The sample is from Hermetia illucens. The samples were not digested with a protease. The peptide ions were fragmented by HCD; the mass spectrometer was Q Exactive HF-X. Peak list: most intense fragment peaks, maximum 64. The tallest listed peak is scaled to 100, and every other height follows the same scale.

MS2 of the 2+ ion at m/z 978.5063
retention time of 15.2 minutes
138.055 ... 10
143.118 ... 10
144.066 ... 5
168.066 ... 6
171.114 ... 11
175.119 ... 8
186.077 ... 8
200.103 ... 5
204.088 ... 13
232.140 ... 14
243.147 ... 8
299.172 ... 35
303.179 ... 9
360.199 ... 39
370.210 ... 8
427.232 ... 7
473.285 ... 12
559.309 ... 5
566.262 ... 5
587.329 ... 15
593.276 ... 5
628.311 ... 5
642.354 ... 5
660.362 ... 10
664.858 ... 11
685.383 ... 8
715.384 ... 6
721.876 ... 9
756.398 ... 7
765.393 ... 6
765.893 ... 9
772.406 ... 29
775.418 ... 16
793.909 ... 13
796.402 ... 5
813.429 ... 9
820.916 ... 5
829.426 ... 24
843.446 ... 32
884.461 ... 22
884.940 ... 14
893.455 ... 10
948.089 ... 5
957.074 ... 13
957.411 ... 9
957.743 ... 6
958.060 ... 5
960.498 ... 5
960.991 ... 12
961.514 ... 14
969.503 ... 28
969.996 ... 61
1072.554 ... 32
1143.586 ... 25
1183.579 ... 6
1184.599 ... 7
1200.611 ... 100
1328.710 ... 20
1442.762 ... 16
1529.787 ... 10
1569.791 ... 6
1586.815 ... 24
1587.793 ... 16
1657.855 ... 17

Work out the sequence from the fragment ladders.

The precursor ion at m/z 978.5063 carries charge 2+, so its neutral mass is 1954.998 Da.

y series, reading in from the C-terminus, initial value water plus a proton (19.018):
y1 175.119: +156.101 = R
y2 232.140: +57.021 = G
y3 303.179: +71.039 = A
y4 360.199: +57.020 = G
y5 473.285: +113.086 = L/I
y6 587.329: +114.044 = N
y7 715.384: +128.055 = Q
y8 772.406: +57.022 = G
y9 843.446: +71.040 = A
y11 1072.554: +229.108 = perhaps Q + T (order unknown)
y12 1143.586: +71.032 = A
y13 1200.611: +57.025 = G
y14 1328.710: +128.099 = K
y15 1442.762: +114.052 = N
y16 1529.787: +87.025 = S
y17 1586.815: +57.028 = G
y18 1657.855: +71.040 = A
Delta mass, final y ion to intact peptide (MH+): 298.15 = a gap, left open

Here is the b series, read from the N-terminus and starting from a proton (1.007):
b2 171.114: +170.107 = perhaps A + V, or G + L/I (order unknown)
b3 299.172: +128.058 = Q
b4 370.210: +71.038 = A
b5 427.232: +57.022 = G
b7 628.311: +201.079 = perhaps N + S (order unknown)
b8 756.398: +128.087 = K
b9 813.429: +57.031 = G
b10 884.461: +71.032 = A
b ion 1184.599: +300.138 = perhaps H + Y, or N + W (order unknown)

From these steps alone: [170.107]QAGSNKGA[229.108]AGQNLGAGR. Leu and Ile weigh the same, so both are written L.

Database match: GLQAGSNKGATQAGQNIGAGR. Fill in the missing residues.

Gap 170.107 -> GL (170.106)
Gap 229.108 -> TQ (229.106)
Its calculated mass is 1954.993 Da, and the precursor gives 1954.998.

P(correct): 99%
Fragment ions:
mz,ion
143.118,a2
171.114,b2
175.119,y1
200.103,internal QA
232.140,y2
243.147,internal NK
299.172,b3
303.179,y3
360.199,y4
370.210,b4
427.232,b5
473.285,y5
587.329,y6
628.311,b7
664.858,y14++
715.384,y7
721.876,y15++
756.398,b8
765.393,y16++
765.893,y16++ M+1
772.406,y8
793.909,y17++
796.402,b9-NH3
813.429,b9
820.916,y18-NH3++
829.426,y18++
843.446,y9
884.461,b10
884.940,y19-NH3++
893.455,y19++
969.503,parent-H2O++
969.996,parent-NH3++
1072.554,y11
1143.586,y12
1183.579,y13-NH3
1184.599,b13
1200.611,y13
1328.710,y14
1442.762,y15
1529.787,y16
1569.791,y17-NH3
1586.815,y17
1657.855,y18